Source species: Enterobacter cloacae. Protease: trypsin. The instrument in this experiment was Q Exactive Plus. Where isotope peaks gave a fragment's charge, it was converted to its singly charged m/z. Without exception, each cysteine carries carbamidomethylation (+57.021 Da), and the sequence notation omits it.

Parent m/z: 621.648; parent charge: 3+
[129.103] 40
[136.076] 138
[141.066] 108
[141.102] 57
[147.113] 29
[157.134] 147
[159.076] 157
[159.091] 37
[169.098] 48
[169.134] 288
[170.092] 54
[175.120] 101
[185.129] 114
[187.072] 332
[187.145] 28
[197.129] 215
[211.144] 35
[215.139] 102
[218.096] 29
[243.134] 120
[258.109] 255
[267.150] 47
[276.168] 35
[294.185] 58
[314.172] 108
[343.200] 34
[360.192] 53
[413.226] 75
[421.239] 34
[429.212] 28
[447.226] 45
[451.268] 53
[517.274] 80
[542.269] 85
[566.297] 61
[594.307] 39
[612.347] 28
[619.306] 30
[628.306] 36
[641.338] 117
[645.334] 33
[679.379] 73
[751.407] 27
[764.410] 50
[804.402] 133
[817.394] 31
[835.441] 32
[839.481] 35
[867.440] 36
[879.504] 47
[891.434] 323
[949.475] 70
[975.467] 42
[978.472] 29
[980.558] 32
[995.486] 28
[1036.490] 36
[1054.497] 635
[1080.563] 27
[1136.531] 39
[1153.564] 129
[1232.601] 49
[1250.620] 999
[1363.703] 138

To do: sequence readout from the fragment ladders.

The precursor appears at m/z 621.648 with charge 3+; its neutral mass is 1861.922 Da.

y ions read from the C-terminal end; the starting point is water plus a proton (19.018):
y1 175.120: +156.102 = R
y2 276.168: +101.048 = T
y3 413.226: +137.058 = H
y4 542.269: +129.043 = E
y5 641.338: +99.069 = V
y6 804.402: +163.064 = Y
y7 891.434: +87.032 = S
y8 1054.497: +163.063 = Y
y9 1153.564: +99.067 = V
y10 1250.620: +97.056 = P
y11 1363.703: +113.083 = L/I
Last y ion to MH+: 499.23 = a gap that this step does not resolve

b series, read from the N-terminus, beginning at a proton (1.007):
b? 187.072: +186.065 = a gap that fits W, or A + D, or E + G (order open)
b? 258.109: +71.037 = A

Joining the ladders at b 258.109 and y 1363.703: 242.12 = a gap that fits E + L/I, or K + N (order open)

These steps get as far as [gap 186.065]A[gap 242.12]LPVYSYVEHTR, leaving the gaps open. Mass does not tell L from I, so L stands for either.

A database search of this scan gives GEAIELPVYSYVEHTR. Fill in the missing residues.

186.065 = GE (calculated 186.064)
242.12 = IE (calculated 242.127)
Its calculated mass is 1861.921 Da, and the precursor gives 1861.922.

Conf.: confident
Ions assigned: {"immonium Y": 136.076, "internal AI-28": 157.134, "a2": 159.076, "internal PV-28": 169.134, "y1": 175.120, "internal AI": 185.129, "b2": 187.072, "internal PV": 197.129, "internal LP": 211.144, "internal IE-28": 215.139, "internal IE": 243.134, "b3": 258.109, "y2": 276.168, "internal EAI": 314.172, "internal PVY": 360.192, "y3": 413.226, "internal PVYS": 447.226, "y4": 542.269, "y5": 641.338, "y6": 804.402, "y7": 891.434, "y8-18": 1036.490, "y8": 1054.497, "y9-17": 1136.531, "y9": 1153.564, "y10-18": 1232.601, "y10": 1250.620, "y11": 1363.703}